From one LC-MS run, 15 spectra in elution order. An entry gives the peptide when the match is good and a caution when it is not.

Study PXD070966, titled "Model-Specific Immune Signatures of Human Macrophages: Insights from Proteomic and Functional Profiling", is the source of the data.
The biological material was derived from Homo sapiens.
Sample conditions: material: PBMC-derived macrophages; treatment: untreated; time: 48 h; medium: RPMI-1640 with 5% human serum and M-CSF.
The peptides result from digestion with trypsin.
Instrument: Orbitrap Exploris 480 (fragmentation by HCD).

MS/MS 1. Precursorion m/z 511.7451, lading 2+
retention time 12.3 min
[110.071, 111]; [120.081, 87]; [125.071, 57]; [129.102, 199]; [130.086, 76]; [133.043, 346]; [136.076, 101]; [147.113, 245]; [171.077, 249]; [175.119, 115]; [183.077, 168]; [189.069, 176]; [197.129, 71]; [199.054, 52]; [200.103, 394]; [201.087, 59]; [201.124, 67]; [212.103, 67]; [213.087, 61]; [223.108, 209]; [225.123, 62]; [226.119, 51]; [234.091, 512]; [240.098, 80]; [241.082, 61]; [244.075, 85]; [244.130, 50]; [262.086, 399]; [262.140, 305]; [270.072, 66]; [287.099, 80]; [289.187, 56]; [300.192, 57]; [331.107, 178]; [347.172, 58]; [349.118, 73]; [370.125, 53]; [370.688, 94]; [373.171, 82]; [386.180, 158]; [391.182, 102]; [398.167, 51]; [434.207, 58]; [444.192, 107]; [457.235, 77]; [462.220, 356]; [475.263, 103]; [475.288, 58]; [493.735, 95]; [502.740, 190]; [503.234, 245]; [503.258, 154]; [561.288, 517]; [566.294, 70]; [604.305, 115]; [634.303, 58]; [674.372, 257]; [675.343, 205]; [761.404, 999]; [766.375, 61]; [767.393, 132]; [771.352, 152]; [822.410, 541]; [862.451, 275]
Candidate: C[Carbamidomethyl]TSIVAEDK
Match confidence: secure
Elemental formula: C41H71N11O17S | Matched intensity: 57% | Specificity: one end was not made by the enzyme
Marked peaks:
147.113 y1 +K
262.140 y2 +D
391.182 y3 +E
462.220 y4 +A
561.288 y5 +V
674.372 y6 +I
761.404 y7 +S
862.451 y8 +T
262.086 b2 +C[Carbamidomethyl]T
349.118 b3 +S
129.102 y1-H2O
130.086 y1-NH3
244.130 y2-H2O
373.171 y3-H2O
244.075 b2-H2O
331.107 b3-H2O
444.192 b4-H2O
133.043 a1
234.091 a2
502.740 precursor-H2O++
503.234 precursor-NH3++
183.077 int AE-H2O
201.087 int AE
201.124 int SI
300.192 int SIV

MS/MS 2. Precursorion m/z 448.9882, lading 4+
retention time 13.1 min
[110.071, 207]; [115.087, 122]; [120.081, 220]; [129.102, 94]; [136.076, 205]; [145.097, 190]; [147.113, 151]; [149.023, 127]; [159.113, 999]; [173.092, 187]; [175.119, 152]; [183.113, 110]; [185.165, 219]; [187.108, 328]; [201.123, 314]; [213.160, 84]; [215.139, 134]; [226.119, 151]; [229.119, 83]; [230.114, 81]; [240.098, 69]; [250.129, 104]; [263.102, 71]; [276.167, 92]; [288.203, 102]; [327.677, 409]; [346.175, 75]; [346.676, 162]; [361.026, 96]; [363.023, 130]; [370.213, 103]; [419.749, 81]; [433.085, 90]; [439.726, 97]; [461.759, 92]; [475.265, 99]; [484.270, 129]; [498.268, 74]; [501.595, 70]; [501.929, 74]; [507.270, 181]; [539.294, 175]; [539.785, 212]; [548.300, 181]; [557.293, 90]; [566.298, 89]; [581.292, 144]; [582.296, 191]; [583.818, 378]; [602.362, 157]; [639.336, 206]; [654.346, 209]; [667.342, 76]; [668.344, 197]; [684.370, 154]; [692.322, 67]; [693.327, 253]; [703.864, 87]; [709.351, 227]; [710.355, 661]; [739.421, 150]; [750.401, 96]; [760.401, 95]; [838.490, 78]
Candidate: TATPQQAQEVHEK[Carbamidomethyl]LR
Match confidence: favoured
Marked peaks:
175.119 y1 +R
288.203 y2 +L
602.362 y4 +EK[Carbamidomethyl]
739.421 y5 +H
370.213 y5++
838.490 y6 +V
419.749 y6++
484.270 y7++ +E
548.300 y8++ +Q
583.818 y9++ +A
760.401 y12++ +PQQ
507.270 y12+++
173.092 b2 +TA
475.265 y7-H2O++
539.294 y8-H2O++
539.785 y8-NH3++
639.336 y10-NH3++
145.097 a2
110.071 imm. H

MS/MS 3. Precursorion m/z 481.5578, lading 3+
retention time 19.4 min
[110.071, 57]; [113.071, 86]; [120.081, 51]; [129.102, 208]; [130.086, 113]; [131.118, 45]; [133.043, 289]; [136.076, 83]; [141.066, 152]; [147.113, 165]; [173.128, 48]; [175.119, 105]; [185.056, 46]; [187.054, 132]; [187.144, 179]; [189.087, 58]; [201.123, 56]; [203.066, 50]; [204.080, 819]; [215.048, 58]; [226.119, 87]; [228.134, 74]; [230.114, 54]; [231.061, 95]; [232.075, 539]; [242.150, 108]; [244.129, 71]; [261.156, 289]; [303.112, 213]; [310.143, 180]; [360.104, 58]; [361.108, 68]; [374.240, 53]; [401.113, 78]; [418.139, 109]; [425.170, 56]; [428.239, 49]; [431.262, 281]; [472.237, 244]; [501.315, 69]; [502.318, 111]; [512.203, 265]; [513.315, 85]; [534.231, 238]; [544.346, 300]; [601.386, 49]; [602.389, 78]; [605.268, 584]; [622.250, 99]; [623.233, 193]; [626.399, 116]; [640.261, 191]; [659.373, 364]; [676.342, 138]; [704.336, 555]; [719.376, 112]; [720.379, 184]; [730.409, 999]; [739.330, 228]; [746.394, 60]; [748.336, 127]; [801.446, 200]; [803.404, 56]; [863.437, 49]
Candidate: RFDDAVVQSDM[Dioxidation]K
Match confidence: probable
Elemental formula: C59H95N17O23S | Matched intensity: 30%
Marked peaks:
147.113 y1 +K
310.143 y2 +M[Dioxidation]
425.170 y3 +D
512.203 y4 +S
640.261 y5 +Q
739.330 y6 +V
534.231 b4
605.268 b5 +A
704.336 b6 +V
803.404 b7 +V
129.102 y1-H2O
130.086 y1-NH3
622.250 y5-H2O
623.233 y5-NH3
676.342 a6
120.081 imm. F

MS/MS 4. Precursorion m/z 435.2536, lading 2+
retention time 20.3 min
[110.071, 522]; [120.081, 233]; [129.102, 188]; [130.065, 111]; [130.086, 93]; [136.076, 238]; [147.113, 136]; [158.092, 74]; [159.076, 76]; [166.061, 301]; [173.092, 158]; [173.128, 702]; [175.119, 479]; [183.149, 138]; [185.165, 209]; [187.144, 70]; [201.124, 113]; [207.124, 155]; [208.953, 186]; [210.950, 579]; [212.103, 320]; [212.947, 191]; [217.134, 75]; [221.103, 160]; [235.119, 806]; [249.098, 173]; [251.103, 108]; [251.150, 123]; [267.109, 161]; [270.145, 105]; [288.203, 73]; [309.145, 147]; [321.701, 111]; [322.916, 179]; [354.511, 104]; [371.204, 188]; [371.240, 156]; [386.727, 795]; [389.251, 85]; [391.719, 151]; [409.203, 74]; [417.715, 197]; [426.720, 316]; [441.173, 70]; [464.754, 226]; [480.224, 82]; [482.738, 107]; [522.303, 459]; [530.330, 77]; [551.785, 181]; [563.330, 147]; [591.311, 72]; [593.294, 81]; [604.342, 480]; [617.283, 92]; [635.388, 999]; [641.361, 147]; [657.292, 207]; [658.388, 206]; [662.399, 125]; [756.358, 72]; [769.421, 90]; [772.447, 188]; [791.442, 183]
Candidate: PHLAYLR
Match confidence: secure
Elemental formula: C41H64N12O9 | Matched intensity: 35% | Specificity: one end was not made by the enzyme
Marked peaks:
175.119 y1 +R
288.203 y2 +L
522.303 y4 +AY
635.388 y5 +L
772.447 y6 +H
386.727 y6++
235.119 b2 +PH
158.092 y1-NH3
207.124 a2
110.071 imm. H
136.076 imm. Y

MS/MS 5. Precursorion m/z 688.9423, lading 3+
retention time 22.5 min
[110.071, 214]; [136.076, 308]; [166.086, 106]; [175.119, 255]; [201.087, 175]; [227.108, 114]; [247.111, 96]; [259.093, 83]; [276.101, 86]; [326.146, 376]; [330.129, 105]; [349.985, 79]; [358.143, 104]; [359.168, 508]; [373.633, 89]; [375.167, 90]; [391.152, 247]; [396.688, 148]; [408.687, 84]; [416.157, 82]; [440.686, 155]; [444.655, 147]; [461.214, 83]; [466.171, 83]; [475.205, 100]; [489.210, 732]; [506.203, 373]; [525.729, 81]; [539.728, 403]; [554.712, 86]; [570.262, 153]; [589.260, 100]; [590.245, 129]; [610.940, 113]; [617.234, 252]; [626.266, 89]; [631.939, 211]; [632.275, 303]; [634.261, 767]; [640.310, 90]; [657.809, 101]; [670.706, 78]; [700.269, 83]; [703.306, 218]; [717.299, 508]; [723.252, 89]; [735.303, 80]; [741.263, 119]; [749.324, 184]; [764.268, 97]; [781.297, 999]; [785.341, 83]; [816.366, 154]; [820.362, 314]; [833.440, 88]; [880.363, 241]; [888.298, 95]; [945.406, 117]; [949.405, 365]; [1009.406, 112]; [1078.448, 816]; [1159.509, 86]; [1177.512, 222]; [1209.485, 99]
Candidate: TSHYPYAEEVM[Oxidation]QM[Dioxidation]C[Carbamidomethyl]DR
Match confidence: probable
Elemental formula: C84H125N23O32S3 | Matched intensity: 41%
Marked peaks:
175.119 y1 +R
741.263 y5
888.298 y6 +M[Oxidation]
444.655 y6++
326.146 b3 +TSH
489.210 b4 +Y
749.324 b6 +PY
375.167 b6++
820.362 b7 +A
949.405 b8 +E
475.205 b8++
1078.448 b9 +E
539.728 b9++
1177.512 b10 +V
589.260 b10++
723.252 y5-H2O
1159.509 b10-H2O
461.214 a4
330.129 int AEE
590.245 int PYAEE
110.071 imm. H
136.076 imm. Y

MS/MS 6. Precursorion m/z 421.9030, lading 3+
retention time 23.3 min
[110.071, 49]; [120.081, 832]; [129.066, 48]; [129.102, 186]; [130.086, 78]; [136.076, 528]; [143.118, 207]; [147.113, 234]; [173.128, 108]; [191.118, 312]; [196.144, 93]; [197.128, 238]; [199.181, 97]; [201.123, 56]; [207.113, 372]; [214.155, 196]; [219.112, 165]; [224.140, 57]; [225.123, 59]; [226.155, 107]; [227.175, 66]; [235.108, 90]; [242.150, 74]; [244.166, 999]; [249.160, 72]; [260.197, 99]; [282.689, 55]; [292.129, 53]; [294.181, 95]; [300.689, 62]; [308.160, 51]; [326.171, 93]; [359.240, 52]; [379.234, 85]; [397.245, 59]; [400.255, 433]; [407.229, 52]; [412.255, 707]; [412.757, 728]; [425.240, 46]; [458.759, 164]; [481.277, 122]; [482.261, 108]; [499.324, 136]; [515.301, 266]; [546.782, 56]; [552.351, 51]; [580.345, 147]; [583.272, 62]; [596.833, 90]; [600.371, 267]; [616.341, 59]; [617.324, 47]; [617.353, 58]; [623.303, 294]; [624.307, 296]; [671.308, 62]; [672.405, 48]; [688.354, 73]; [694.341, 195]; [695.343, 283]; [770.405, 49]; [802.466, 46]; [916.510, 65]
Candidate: AYINK[Carbamidomethyl]VEELK
Match confidence: favoured
Marked peaks:
147.113 y1 +K
260.197 y2 +L
617.353 y5 +VEE
802.466 y6 +K[Carbamidomethyl]
916.510 y7 +N
458.759 y7++
515.301 y8++ +I
596.833 y9++ +Y
235.108 b2 +AY
129.102 y1-H2O
130.086 y1-NH3
207.113 a2
136.076 imm. Y

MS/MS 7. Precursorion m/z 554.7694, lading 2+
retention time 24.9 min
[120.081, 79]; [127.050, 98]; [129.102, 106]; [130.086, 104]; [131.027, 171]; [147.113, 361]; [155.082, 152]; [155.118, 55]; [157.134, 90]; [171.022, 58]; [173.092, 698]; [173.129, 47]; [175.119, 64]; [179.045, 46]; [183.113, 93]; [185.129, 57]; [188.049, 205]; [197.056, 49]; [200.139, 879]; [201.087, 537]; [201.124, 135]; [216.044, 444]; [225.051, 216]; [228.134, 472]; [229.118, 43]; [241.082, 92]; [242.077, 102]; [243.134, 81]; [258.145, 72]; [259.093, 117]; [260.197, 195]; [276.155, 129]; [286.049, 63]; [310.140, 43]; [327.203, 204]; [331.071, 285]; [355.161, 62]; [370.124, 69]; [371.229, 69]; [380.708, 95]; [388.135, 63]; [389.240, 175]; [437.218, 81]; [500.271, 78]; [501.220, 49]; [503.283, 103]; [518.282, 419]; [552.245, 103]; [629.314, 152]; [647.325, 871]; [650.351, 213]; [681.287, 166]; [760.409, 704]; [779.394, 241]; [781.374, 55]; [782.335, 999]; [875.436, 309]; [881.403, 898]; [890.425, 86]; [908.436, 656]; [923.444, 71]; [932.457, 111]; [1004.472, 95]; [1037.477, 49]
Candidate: NLVTEDVM[Dioxidation]R
Match confidence: probable
Elemental formula: C44H77N13O18S | Matched intensity: 28%
Marked peaks:
175.119 y1 +R
437.218 y3 +VM[Dioxidation]
552.245 y4 +D
681.287 y5 +E
782.335 y6 +T
881.403 y7 +V
228.134 b2 +NL
327.203 b3 +V
200.139 a2

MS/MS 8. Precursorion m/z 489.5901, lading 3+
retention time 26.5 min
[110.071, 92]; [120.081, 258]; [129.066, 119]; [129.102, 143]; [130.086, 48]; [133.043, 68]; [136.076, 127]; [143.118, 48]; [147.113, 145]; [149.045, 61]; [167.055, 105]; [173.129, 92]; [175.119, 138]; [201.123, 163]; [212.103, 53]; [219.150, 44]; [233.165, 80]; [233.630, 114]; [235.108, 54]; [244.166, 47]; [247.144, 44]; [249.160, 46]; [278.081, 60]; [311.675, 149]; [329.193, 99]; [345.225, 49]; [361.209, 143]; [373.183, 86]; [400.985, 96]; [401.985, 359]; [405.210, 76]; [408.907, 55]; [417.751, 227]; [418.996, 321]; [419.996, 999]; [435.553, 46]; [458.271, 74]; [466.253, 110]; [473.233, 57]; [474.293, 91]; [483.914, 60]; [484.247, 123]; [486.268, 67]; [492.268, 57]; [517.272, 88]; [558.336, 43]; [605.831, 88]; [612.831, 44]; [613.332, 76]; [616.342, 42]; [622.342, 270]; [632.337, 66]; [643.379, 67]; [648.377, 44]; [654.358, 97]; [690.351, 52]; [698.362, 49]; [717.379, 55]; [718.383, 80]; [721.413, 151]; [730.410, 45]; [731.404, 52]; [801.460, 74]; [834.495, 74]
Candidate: AGNNM[Dioxidation]LLVGVHGPR
Match confidence: probable
Elemental formula: C61H103N21O19S | Matched intensity: 27%
Marked peaks:
175.119 y1 +R
329.193 y3 +GP
466.253 y4 +H
233.630 y4++
622.342 y6 +GV
311.675 y6++
721.413 y7 +V
361.209 y7++
834.495 y8 +L
417.751 y8++
474.293 y9++ +L
612.831 y11++ +NM[Dioxidation]
698.362 y13++ +GN
129.066 b2 +AG
483.914 precursor-NH3+++
110.071 imm. H

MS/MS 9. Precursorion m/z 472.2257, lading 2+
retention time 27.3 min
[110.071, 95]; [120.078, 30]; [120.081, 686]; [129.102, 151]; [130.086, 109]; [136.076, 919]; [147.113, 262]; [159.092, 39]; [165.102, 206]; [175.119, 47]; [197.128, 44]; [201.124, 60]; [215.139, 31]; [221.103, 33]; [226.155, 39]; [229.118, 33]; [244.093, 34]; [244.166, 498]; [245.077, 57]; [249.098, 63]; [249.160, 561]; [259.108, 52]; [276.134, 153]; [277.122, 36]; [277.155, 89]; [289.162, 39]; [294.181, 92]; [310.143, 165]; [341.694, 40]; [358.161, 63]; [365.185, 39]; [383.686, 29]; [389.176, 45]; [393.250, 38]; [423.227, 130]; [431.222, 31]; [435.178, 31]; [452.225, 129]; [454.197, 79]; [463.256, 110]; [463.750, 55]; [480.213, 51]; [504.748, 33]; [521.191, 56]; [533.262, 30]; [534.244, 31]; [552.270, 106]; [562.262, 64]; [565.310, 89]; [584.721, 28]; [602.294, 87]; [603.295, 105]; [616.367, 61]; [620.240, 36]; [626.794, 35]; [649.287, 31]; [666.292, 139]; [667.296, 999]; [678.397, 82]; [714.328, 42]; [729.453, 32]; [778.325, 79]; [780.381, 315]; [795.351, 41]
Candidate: YLDELM[Dioxidation]K
Match confidence: probable
Elemental formula: C41H66N8O15S | Matched intensity: 52%
Marked peaks:
147.113 y1 +K
310.143 y2 +M[Dioxidation]
423.227 y3 +L
552.270 y4 +E
667.296 y5 +D
780.381 y6 +L
277.155 b2 +YL
129.102 y1-H2O
130.086 y1-NH3
649.287 y5-H2O
249.160 a2
201.124 int LD-CO
229.118 int LD
245.077 int DE
277.122 int LM[Dioxidation]
358.161 int LDE
521.191 int DELM[Dioxidation]
136.076 imm. Y

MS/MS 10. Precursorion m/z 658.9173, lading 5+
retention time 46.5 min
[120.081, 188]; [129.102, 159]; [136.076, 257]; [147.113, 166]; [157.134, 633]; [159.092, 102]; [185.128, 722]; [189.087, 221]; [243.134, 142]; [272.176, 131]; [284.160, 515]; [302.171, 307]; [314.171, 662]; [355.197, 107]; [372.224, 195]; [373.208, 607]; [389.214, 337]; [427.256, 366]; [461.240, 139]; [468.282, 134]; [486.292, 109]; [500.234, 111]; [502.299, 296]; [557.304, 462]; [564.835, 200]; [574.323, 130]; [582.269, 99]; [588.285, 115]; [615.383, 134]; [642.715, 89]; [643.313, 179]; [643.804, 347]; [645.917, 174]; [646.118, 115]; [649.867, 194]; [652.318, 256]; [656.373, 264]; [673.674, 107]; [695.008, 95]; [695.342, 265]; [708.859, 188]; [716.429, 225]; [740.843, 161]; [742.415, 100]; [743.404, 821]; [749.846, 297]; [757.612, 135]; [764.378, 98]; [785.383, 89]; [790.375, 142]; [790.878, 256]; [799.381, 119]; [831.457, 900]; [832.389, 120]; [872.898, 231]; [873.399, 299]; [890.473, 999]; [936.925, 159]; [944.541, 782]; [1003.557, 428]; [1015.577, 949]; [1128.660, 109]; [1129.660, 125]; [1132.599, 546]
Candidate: VYAHIYHQHFDSVM[Oxidation]QLQEEAHLNTSFK via the M+2 peak
Match confidence: probable
Elemental formula: C148H214N40O44S | Matched intensity: 22%
Marked peaks:
147.113 y1 +K
355.197 y6++
588.285 y10++
652.318 y11++ +Q
708.859 y12++ +L
749.846 b12++
500.234 b12+++
799.381 b13++ +V
872.898 b14++ +M[Oxidation]
582.269 b14+++
936.925 b15++ +Q
129.102 y1-H2O
643.313 y11-H2O++
643.804 y11-NH3++
764.378 y13-NH3++
740.843 b12-H2O++
790.375 b13-H2O++
120.081 imm. F
136.076 imm. Y
790.878 b13-H2O++ iso1
873.399 b14++ iso1

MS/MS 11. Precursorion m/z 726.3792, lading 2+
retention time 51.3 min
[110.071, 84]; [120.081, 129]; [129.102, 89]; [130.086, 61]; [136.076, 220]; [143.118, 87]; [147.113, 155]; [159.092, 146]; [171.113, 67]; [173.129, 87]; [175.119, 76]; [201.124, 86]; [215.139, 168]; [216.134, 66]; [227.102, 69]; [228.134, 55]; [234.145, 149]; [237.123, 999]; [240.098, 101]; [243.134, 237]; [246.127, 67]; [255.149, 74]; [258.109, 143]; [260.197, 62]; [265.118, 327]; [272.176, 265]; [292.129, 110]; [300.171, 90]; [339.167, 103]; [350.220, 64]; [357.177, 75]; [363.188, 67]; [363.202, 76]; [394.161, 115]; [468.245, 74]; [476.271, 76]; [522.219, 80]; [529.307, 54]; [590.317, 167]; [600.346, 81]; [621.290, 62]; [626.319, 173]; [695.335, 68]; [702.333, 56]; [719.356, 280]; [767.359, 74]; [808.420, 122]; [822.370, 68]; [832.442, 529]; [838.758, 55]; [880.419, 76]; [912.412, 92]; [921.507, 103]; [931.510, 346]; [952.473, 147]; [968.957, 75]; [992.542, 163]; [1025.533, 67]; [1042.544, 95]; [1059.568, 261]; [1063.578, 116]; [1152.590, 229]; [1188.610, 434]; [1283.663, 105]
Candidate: WLSINGEAIYASK
Match confidence: favoured
Marked peaks:
147.113 y1 +K
234.145 y2 +S
468.245 y4 +YA
952.473 y9
1152.590 y11 +SI
300.171 b2 +WL
129.102 y1-H2O
130.086 y1-NH3
216.134 y2-H2O
272.176 a2
136.076 imm. Y
159.092 imm. W

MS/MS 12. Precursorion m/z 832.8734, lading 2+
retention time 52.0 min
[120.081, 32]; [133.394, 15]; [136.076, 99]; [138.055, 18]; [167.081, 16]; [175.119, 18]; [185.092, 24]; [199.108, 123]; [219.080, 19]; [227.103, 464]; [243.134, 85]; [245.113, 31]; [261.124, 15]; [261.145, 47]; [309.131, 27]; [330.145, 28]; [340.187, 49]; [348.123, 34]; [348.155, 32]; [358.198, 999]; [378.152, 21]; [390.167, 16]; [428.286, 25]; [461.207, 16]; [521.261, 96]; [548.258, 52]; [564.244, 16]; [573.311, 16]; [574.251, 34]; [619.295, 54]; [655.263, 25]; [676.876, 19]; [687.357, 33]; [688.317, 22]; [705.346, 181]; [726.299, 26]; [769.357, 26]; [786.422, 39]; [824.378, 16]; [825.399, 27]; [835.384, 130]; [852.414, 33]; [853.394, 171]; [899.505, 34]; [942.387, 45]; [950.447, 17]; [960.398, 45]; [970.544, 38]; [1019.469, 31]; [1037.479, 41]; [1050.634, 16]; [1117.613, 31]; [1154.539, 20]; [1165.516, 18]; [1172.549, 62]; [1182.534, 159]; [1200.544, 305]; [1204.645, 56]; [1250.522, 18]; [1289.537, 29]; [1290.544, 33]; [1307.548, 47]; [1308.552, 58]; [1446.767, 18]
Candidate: GNH[Oxidation]C[Carbamidomethyl]GIASFPSYPEI
Match confidence: outside chance
Marked peaks:
261.145 y2 +EI
358.198 y3 +P
521.261 y4 +Y
705.346 y6 +PS
852.414 y7 +F
655.263 b6
726.299 b7 +A
960.398 b9 +SF
1307.548 b12 +PSY
243.134 y2-H2O
340.187 y3-H2O
942.387 b9-H2O
1289.537 b12-H2O
167.081 int PS-H2O
185.092 int PS
199.108 int PE-CO
227.103 int PE
261.124 int YP
330.145 int PSY-H2O
348.155 int PSY
390.167 int YPE
574.251 int PSYPE
120.081 imm. F
136.076 imm. Y
1290.544 b12-H2O iso1
1308.552 b12 iso1

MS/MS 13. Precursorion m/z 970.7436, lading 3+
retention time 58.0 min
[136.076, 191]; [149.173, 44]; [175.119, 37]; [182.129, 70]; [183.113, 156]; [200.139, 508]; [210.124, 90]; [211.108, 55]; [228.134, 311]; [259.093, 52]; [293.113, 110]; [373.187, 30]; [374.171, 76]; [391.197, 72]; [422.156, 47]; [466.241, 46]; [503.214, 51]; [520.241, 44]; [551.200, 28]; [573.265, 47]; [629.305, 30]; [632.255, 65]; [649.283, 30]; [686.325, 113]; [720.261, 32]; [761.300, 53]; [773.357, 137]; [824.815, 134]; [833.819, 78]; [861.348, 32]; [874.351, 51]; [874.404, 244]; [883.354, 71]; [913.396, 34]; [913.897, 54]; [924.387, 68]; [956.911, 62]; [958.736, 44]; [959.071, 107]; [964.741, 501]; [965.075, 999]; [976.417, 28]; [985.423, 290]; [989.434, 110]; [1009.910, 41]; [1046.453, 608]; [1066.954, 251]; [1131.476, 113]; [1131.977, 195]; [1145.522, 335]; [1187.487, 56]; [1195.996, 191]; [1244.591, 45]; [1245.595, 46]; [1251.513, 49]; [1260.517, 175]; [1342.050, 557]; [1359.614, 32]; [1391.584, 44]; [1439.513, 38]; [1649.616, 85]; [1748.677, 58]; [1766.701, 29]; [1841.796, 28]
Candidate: QVYEEEYGSSLEDDVVGDTSGYYQR with a sodium ion in place of a proton (+21.982 Da) (unlocalised)
Match confidence: probable
Marked peaks:
175.119 y1 +R
466.241 y3 +YQ
629.305 y4 +Y
686.325 y5 +G
773.357 y6 +S
874.404 y7 +T
989.434 y8 +D
1046.453 y9 +G
1145.522 y10 +V
573.265 y10++
1244.591 y11 +V
1359.614 y12 +D
913.396 y16++
956.911 y17++ +S
985.423 y18++ +G
1066.954 y19++ +Y
1131.476 y20++ +E
1195.996 y21++ +E
1260.517 y22++ +E
1342.050 y23++ +Y
1391.584 y24++ +V
228.134 b2 +QV
391.197 b3 +Y
520.241 b4 +E
649.283 b5 +E
976.417 y18-H2O++
1187.487 y21-NH3++
1251.513 y22-H2O++
210.124 b2-H2O
211.108 b2-NH3
373.187 b3-H2O
374.171 b3-NH3
503.214 b4-NH3
632.255 b5-NH3
761.300 b6-NH3
1649.616 b14-NH3
1748.677 b15-NH3
200.139 a2
964.741 precursor-H2O+++
965.075 precursor-NH3+++
259.093 int EE
293.113 int YE
422.156 int YEE
551.200 int YEEE
136.076 imm. Y
913.897 y16++ iso1
1131.977 y20++ iso1
1245.595 y11 iso1

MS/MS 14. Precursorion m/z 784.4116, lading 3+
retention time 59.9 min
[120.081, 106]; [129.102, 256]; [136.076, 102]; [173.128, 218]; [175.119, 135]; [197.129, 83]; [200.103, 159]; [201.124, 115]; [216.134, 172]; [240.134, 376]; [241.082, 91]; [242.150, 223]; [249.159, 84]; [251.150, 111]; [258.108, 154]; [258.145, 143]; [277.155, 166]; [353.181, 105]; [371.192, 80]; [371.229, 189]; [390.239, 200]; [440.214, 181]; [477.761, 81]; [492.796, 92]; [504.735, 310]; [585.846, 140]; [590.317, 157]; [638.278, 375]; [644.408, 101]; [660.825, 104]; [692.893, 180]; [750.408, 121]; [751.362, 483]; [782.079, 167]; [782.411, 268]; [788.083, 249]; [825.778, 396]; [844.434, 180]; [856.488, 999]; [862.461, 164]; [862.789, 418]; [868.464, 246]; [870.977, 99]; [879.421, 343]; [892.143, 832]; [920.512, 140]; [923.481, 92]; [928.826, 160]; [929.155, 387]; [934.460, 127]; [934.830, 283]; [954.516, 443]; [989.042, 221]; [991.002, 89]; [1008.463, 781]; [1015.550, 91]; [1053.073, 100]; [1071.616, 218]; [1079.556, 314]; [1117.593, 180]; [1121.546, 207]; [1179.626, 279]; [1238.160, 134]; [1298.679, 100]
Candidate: no reliable match

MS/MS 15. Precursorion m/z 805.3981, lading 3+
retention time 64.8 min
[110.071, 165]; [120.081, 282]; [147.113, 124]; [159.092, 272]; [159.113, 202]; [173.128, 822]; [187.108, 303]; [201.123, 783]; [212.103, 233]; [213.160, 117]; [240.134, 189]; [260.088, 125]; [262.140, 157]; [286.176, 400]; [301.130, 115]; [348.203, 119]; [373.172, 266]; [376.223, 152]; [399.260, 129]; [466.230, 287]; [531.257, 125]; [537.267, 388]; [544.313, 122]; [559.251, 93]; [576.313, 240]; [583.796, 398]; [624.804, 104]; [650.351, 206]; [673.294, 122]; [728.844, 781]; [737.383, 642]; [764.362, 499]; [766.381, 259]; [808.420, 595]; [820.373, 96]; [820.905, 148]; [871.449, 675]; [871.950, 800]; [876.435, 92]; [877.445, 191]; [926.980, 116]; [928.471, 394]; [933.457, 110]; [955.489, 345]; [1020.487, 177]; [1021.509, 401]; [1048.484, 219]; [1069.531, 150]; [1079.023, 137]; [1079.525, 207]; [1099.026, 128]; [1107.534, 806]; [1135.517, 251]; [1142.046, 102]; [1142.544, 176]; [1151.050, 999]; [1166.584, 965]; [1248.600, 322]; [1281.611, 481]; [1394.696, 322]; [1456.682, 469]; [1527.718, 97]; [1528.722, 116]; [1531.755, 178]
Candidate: LSGDWNPLHIDPNFASLAGFDK
Match confidence: secure
Elemental formula: C111H160N28O33 | Matched intensity: 76%
Marked peaks:
147.113 y1 +K
262.140 y2 +D
466.230 y4 +GF
537.267 y5 +A
650.351 y6 +L
737.383 y7 +S
808.420 y8 +A
955.489 y9 +F
1069.531 y10 +N
1166.584 y11 +P
583.796 y11++
1281.611 y12 +D
1394.696 y13 +I
1531.755 y14 +H
766.381 y14++
871.449 y16++ +PL
928.471 y17++ +N
1021.509 y18++ +W
1079.023 y19++ +D
1107.534 y20++ +G
1151.050 y21++ +S
201.123 b2 +LS
373.172 b4 +GD
559.251 b5 +W
673.294 b6 +N
1020.487 b9 +PLH
1248.600 b11 +ID
624.804 b11++
1099.026 y20-NH3++
1142.046 y21-H2O++
1142.544 y21-NH3++
240.134 b3-H2O
173.128 a2
531.257 a5
212.103 int NP
260.088 int SGD
301.130 int WN
348.203 int PLH
576.313 int PLHID
110.071 imm. H
120.081 imm. F
159.092 imm. W
871.950 y16++ iso1
1079.525 y19++ iso1